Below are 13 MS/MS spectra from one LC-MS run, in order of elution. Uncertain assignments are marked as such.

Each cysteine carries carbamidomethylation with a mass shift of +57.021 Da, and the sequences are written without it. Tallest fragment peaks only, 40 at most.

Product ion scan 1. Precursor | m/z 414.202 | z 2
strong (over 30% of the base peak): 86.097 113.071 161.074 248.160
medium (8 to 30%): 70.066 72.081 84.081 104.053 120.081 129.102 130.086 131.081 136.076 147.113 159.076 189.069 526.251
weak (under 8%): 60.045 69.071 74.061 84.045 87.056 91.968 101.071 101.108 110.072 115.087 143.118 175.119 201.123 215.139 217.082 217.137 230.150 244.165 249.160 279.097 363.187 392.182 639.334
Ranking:
  GMIYDTK [probable]
Precursor neutral mass: 826.389 Da
Labelled peaks: {"imm. T": 74.061, "imm. K-NH3": 84.081, "imm. L/I": 86.097, "imm. K": 101.108, "imm. M": 104.053, "y1-H2O": 129.102, "y1-NH3": 130.086, "imm. Y": 136.076, "y1": 147.113, "a2": 161.074, "b2": 189.069, "internal-DT": 217.082, "y2-H2O": 230.150, "y2": 248.160, "internal-YD": 279.097, "y3": 363.187, "internal-IYD": 392.182, "y4": 526.251, "y5": 639.334}

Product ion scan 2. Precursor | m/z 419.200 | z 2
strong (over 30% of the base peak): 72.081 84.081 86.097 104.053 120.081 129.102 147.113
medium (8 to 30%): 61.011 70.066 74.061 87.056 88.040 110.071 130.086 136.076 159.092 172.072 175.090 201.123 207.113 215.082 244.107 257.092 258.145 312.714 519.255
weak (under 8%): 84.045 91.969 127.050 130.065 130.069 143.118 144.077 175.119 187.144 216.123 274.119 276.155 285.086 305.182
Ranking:
  NGFGWEK [favoured]
Precursor neutral mass: 836.385 Da
Labelled peaks: {"imm. E-H2O": 84.045, "imm. K-NH3": 84.081, "a1": 87.056, "imm. F": 120.081, "y1-H2O": 129.102, "y1-NH3": 130.086, "a2": 144.077, "y1": 147.113, "imm. W": 159.092, "b2": 172.072, "y2-H2O": 258.145, "y2": 276.155, "y4": 519.255}

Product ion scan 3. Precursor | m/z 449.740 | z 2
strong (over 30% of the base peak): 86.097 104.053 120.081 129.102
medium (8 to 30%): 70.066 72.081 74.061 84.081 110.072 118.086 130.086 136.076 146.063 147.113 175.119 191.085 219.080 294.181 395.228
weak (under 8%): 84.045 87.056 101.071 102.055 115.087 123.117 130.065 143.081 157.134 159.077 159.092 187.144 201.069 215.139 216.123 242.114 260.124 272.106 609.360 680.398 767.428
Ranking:
  MSATITFK [probable]
Precursor neutral mass: 897.465 Da
Labelled peaks: {"imm. T": 74.061, "imm. K-NH3": 84.081, "imm. L/I": 86.097, "imm. M": 104.053, "imm. F": 120.081, "y1-H2O": 129.102, "y1-NH3": 130.086, "y1": 147.113, "internal-SA": 159.077, "internal-TI-CO": 187.144, "a2": 191.085, "b2-H2O": 201.069, "internal-TI": 215.139, "b2": 219.080, "internal-SAT-H2O": 242.114, "internal-SAT": 260.124, "b3-H2O": 272.106, "y2": 294.181, "y3": 395.228, "y5": 609.360, "y6": 680.398, "y7": 767.428}

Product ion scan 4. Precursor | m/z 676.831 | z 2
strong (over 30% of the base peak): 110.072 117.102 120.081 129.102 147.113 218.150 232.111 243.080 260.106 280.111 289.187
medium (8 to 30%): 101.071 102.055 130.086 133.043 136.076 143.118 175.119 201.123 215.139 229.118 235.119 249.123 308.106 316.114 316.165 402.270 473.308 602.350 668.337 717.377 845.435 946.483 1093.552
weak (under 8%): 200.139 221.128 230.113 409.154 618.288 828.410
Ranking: unknown
Precursor neutral mass: 1351.647 Da

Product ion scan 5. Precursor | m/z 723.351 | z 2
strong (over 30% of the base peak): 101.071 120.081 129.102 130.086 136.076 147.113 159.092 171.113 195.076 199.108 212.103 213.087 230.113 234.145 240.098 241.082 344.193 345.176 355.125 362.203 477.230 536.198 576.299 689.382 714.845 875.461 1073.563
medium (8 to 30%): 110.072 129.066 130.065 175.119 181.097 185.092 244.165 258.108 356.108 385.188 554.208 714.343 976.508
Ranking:
  QEDPTWIVDQSK [secure]
Precursor neutral mass: 1444.687 Da
Labelled peaks: {"a1": 101.071, "y1-H2O": 129.102, "y1-NH3": 130.086, "y1": 147.113, "imm. W": 159.092, "internal-PT-CO": 171.113, "internal-PT-H2O": 181.097, "internal-DP-CO": 185.092, "internal-PT": 199.108, "internal-DP": 213.087, "a2": 230.113, "y2": 234.145, "b2-H2O": 240.098, "b2-NH3": 241.082, "b2": 258.108, "y3-H2O": 344.193, "y3-NH3": 345.176, "b3-H2O": 355.125, "b3-NH3": 356.108, "y3": 362.203, "internal-PTW": 385.188, "y4": 477.230, "b5-NH3": 554.208, "y5": 576.299, "y6": 689.382, "p-H2O²⁺": 714.343, "p-H2O²⁺ isotope": 714.845, "y7": 875.461, "y8": 976.508, "y9": 1073.563}

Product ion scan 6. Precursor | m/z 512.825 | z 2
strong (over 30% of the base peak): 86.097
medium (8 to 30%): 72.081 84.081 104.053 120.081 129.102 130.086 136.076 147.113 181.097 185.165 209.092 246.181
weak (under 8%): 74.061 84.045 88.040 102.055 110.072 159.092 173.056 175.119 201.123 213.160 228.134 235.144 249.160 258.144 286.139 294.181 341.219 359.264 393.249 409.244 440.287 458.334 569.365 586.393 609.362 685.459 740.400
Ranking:
  EPLVQVLVK [secure]
Precursor neutral mass: 1023.635 Da
Labelled peaks: {"imm. V": 72.081, "imm. E-H2O": 84.045, "imm. K-NH3": 84.081, "imm. L/I": 86.097, "a1": 102.055, "y1-H2O": 129.102, "y1-NH3": 130.086, "y1": 147.113, "internal-LV-CO": 185.165, "b2-H2O": 209.092, "internal-LV": 213.160, "internal-VQ": 228.134, "y2": 246.181, "internal-LVQ": 341.219, "y3": 359.264, "internal-LVQV": 440.287, "y4": 458.334, "y5-NH3": 569.365, "y5": 586.393, "y6": 685.459}

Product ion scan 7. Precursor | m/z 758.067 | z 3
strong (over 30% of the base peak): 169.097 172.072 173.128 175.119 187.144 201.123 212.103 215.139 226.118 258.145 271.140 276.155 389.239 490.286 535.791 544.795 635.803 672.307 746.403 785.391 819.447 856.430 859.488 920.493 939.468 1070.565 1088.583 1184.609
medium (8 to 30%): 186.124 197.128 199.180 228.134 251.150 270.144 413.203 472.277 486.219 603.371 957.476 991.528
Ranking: no confident match
Precursor neutral mass: 2271.179 Da

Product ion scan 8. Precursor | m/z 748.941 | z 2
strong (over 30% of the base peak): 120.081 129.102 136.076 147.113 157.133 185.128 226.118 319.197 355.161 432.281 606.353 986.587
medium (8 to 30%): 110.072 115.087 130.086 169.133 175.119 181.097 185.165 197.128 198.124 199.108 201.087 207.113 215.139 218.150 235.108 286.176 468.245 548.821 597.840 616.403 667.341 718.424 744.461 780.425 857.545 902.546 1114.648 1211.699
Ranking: unidentified
Precursor neutral mass: 1495.867 Da

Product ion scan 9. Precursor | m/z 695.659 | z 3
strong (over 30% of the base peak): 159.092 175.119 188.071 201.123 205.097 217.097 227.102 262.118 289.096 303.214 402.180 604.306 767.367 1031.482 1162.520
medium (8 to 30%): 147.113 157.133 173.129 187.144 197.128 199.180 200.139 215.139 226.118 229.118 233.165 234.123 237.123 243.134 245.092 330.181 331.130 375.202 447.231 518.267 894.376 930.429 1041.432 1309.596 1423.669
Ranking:
  FNICQLFMTYYGEDKR [secure]
Precursor neutral mass: 2083.955 Da
Labelled peaks: {"y1": 175.119, "a2": 234.123, "b2-NH3": 245.092, "b2": 262.118, "internal-CQ": 289.096, "y2": 303.214, "b3": 375.202, "internal-ICQ": 402.180, "y5": 604.306, "y6": 767.367, "y7": 930.429, "y8": 1031.482, "y9": 1162.520, "y10": 1309.596}

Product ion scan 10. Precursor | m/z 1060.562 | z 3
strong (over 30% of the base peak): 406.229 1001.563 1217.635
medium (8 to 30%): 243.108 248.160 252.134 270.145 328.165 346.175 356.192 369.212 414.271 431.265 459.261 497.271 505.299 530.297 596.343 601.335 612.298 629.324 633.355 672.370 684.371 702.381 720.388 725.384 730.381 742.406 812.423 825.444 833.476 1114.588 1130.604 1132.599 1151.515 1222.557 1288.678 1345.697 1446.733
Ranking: not identified
Precursor neutral mass: 3178.664 Da

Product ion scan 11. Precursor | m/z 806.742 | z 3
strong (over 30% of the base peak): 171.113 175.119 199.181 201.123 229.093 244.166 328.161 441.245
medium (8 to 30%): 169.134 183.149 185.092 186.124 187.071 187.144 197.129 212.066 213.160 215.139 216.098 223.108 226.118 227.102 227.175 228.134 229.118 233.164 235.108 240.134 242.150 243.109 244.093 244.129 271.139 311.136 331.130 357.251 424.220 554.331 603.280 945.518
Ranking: no reliable match
Precursor neutral mass: 2417.204 Da

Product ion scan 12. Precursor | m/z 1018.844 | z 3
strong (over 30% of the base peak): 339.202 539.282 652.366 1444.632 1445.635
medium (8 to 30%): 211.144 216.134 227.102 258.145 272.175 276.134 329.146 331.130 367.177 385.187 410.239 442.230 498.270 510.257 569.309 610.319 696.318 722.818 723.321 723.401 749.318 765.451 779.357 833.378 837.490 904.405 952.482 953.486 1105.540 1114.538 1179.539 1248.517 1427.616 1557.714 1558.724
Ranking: no confident match
Precursor neutral mass: 3053.510 Da

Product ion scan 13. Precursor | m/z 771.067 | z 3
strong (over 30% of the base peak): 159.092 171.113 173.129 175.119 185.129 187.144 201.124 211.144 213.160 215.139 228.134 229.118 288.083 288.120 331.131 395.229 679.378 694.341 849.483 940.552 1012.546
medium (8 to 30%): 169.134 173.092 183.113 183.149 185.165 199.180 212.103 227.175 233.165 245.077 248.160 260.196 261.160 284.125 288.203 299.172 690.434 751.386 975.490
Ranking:
  TADEVIALANDSVYGLGGAVFTK [probable]
Precursor neutral mass: 2310.179 Da
Labelled peaks: {"b2": 173.092, "internal-GLG": 228.134, "y2": 248.160, "b3": 288.120, "internal-LAN": 299.172, "y3": 395.229, "y7": 679.378, "y9": 849.483, "y10": 1012.546}

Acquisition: Protease: trypsin. Acquired on Q Exactive with HCD.